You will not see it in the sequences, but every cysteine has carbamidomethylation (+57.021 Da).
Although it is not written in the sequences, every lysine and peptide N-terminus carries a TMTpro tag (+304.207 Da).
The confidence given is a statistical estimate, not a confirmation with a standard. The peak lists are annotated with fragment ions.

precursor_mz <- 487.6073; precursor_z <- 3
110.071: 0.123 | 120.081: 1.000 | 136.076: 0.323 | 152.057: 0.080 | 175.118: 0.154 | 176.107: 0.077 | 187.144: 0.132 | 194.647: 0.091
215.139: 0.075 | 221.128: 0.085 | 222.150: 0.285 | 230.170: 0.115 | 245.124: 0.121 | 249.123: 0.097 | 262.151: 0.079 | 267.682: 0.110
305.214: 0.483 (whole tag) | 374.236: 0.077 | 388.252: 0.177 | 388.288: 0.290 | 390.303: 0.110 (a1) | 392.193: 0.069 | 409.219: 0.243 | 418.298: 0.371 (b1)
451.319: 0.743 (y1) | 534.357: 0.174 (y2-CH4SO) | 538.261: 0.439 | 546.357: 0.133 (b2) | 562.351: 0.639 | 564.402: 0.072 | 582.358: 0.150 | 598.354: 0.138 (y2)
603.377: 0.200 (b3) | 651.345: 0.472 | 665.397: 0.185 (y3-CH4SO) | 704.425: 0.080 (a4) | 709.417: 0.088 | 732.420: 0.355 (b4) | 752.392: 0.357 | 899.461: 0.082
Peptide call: LQGEMM(+15.99)K
Match confidence: low
Lower-ranked matches: LQGEM(+15.99)MK - low
The fragments leave the site open.
Species: Rattus norvegicus; Measured neutral mass: 1459.800 Da

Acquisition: Taxonomy: Rattus norvegicus. Sample conditions: material: hippocampus; time: young adult (8 weeks old at start); extract: phosphopeptide enrichment; tmt mix: ethanol gavage and water gavage rats; fraction: 10. Digestion of the proteins employed trypsin. Data acquired on Q Exactive HF.